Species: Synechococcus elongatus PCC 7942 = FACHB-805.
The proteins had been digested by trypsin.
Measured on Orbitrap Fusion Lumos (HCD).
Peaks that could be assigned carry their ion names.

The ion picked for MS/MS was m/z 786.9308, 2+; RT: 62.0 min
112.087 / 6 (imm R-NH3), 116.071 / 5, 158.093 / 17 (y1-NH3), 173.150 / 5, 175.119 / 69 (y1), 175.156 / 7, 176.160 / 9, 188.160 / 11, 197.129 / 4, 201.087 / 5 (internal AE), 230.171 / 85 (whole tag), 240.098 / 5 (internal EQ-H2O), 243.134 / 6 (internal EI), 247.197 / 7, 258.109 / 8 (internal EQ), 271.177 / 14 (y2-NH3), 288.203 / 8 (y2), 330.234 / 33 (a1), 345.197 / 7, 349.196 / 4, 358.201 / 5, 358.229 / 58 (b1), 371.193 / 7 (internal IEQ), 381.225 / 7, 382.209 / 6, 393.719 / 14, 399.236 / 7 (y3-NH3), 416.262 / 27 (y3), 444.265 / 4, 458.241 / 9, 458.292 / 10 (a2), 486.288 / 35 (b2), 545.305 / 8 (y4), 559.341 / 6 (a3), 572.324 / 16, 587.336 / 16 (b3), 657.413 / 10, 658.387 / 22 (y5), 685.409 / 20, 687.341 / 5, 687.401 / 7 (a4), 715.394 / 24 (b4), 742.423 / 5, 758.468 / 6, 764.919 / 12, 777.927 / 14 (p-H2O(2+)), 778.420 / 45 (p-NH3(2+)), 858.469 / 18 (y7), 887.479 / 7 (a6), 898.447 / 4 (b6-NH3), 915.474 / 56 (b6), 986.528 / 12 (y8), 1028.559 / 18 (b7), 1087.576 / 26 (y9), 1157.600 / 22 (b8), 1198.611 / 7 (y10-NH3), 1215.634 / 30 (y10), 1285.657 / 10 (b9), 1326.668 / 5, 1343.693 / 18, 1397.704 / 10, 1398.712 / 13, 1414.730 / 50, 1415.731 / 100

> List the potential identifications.
[+229.1629]-QQTQAEIEQLR
Match probability: 99%
Other contenders: none in contention

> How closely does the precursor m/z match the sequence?
A theoretical m/z of 786.9308 puts the error at 0.0 ppm.

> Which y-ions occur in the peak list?
y1, y2, y3, y4, y5, y7, y8, y9 and y10.

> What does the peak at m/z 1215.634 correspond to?
The signal at m/z 1215.634 corresponds to y10, namely the last 10 residues (QTQAEIEQLR), charge 1+.

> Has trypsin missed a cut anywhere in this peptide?
None present.